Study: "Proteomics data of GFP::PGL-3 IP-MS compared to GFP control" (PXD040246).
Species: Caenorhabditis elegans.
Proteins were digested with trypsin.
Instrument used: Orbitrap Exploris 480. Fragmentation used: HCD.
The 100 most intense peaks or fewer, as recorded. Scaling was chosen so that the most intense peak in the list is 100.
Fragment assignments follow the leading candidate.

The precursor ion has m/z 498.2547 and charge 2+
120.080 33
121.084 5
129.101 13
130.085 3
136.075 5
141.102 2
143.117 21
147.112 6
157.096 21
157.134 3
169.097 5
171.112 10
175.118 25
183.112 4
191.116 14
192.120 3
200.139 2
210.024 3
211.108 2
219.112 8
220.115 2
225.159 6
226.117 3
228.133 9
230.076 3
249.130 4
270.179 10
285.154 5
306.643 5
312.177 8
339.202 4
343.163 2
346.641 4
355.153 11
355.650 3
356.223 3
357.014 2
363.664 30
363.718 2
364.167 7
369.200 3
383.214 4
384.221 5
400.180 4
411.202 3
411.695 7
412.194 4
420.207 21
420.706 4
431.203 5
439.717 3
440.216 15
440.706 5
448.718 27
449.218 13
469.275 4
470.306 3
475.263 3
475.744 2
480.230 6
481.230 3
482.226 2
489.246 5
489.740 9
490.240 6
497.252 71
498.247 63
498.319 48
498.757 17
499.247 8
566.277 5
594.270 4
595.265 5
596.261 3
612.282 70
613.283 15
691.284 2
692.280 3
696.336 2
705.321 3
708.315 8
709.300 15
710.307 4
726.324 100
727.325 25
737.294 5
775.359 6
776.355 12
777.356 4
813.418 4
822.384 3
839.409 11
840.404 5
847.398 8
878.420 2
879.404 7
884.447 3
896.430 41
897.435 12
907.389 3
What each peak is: y1+ +R 175.118 | y2+ +H 312.177 | y3+ +A 383.214 | y5++ +GG 249.130 | y6+ +D 612.282 | y6++ 306.643 | y7+ +N 726.324 | y7++ 363.664 | y8+ +L 839.409 | y8++ 420.207 | y9+ +G 896.430 | y9++ 448.718 | b2+ +VG 157.096 | b3+ +L 270.179 | b4+ +N 384.221 | b9++ 411.202 | y5-NH3+ 480.230 | y6-H2O+ 594.270 | y7-H2O+ 708.315 | y7-NH3+ 709.300 | y7-NH3++ 355.153 | y8-NH3+ 822.384 | y8-NH3++ 411.695 | y9-H2O+ 878.420 | y9-NH3+ 879.404 | y9-H2O++ 439.717 | b5-NH3+ 482.226 | a2+ 129.101 | precursor-H2O++ 489.246 | precursor-NH3++ 489.740 | GL-CO internal 143.117 | GL internal 171.112 | LN-CO internal 200.139 | LN internal 228.133 | ND internal 230.076 | GLN internal 285.154 | LND internal 343.163 | GLND internal 400.180 | y7++ 13C 364.167 | y8-NH3++ 13C 412.194 | y8++ 13C 420.706 | y9++ 13C 449.218 | y5-NH3+ 13C 481.230 | precursor-NH3++ 13C 490.240 | y6+ 13C 613.283 | y7-NH3+ 13C 710.307 | y7+ 13C 727.325 | y9+ 13C 897.435
Candidate: VGLNDGGAHR
Chance of being right: 99%
Lower-ranked matches: none found
Elemental formula: C40H66N16O14
Theoretical neutral mass: 994.4944 Da
Backbone bonds with an ion: 8 of 9
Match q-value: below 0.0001
Measured neutral mass: 994.495 Da
Residues whose order the peaks leave open: none